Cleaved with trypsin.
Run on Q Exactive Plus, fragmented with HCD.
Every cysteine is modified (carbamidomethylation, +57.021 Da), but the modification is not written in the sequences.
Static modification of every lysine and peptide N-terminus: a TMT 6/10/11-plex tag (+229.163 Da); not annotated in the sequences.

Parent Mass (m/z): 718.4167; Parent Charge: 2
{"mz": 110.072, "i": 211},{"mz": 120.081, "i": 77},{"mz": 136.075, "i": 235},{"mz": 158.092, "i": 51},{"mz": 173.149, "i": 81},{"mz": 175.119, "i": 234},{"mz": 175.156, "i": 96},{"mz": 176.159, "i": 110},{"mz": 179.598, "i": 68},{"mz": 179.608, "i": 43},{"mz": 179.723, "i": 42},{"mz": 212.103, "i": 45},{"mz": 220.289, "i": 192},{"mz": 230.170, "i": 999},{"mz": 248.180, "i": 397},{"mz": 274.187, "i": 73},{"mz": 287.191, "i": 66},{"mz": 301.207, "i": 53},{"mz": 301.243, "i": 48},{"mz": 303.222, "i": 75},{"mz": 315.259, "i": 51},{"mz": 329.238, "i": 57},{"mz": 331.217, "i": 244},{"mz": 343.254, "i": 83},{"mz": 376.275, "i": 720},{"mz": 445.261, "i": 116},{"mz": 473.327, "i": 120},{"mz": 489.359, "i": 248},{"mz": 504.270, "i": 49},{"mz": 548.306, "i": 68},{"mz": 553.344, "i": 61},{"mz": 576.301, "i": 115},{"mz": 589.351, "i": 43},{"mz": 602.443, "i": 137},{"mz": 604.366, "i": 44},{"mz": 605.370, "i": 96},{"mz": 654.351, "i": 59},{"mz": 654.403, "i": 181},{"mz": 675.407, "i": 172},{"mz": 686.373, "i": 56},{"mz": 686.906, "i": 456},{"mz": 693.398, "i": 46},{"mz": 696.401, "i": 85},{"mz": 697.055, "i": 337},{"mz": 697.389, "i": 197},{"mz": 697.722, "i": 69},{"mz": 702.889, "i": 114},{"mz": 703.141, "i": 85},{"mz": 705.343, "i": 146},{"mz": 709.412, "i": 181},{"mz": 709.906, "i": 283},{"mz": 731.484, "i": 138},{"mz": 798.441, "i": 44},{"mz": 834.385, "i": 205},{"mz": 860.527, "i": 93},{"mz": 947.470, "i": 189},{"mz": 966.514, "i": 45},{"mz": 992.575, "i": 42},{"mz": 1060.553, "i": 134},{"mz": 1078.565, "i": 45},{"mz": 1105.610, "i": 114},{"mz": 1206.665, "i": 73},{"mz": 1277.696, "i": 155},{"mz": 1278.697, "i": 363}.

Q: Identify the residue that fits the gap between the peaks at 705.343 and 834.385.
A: A residue mass of 129.043, that of glutamate (E), matches the observed gap of 129.042.

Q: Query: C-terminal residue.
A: Residue: lysine (K).

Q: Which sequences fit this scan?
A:
1) TNMEEIIK (high)

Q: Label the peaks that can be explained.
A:
tag ion: 230.170
a1+: 303.222
b1+: 331.217
y1+: 376.275
b2+: 445.261
y2+: 489.359
a3+: 548.306
b3+: 576.301
y3+: 602.443
b4+: 705.343
prec-H2O++: 709.412
prec-NH3++: 709.906
y4+: 731.484
b5+: 834.385
y5+: 860.527
b6+: 947.470
b7+: 1060.553
y7+: 1105.610